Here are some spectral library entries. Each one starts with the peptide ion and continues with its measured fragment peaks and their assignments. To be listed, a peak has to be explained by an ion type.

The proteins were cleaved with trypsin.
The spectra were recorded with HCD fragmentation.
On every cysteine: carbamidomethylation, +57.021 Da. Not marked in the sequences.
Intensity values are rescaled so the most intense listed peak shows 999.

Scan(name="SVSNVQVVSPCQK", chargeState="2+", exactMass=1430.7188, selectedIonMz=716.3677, mz=np.array([101.072, 129.103, 159.113, 187.108, 202.082, 228.135, 256.130, 257.161, 258.091, 258.145, 274.139, 275.171, 301.151, 342.178, 370.172, 386.149, 388.182, 429.210, 435.203, 441.246, 459.257, 469.241, 470.225, 487.252, 532.255, 598.282, 619.287, 718.356, 817.424, 927.468, 928.460, 945.485]), intensity=np.array([76, 70, 701, 456, 430, 132, 160, 67, 97, 106, 91, 121, 223, 65, 226, 123, 120, 85, 151, 92, 85, 65, 108, 242, 999, 68, 688, 442, 404, 70, 290, 340]), ann=["immonium Q", "y1-H2O", "a2", "b2", "internal SN", "internal VQ", "b3-H2O", "y2-H2O", "internal PC", "y2-NH3", "b3", "y2", "internal VSN", "internal NVQ", "b4-H2O", "internal PCQ", "b4", "internal SNVQ", "y3", "internal NVQV", "a5", "b5-H2O", "b5-NH3", "b5", "y4", "b6-NH3", "y5", "y6", "y7", "y8-H2O", "y8-NH3", "y8"])
P(correct): 99%

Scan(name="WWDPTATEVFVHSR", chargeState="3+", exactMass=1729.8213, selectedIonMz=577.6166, mz=np.array([120.081, 159.092, 171.113, 175.119, 181.098, 199.108, 262.151, 345.172, 399.211, 437.232, 498.278, 622.324, 645.348, 744.416, 873.461, 974.509, 1045.544, 1146.596]), intensity=np.array([475, 999, 214, 432, 125, 139, 177, 207, 365, 130, 288, 159, 761, 505, 268, 497, 293, 193]), ann=["immonium F", "immonium W", "internal PT-CO", "y1", "internal PT-H2O", "internal PT", "y2", "a2", "y3", "y7++", "y4", "y11++", "y5", "y6", "y7", "y8", "y9", "y10"])
P(correct): 99%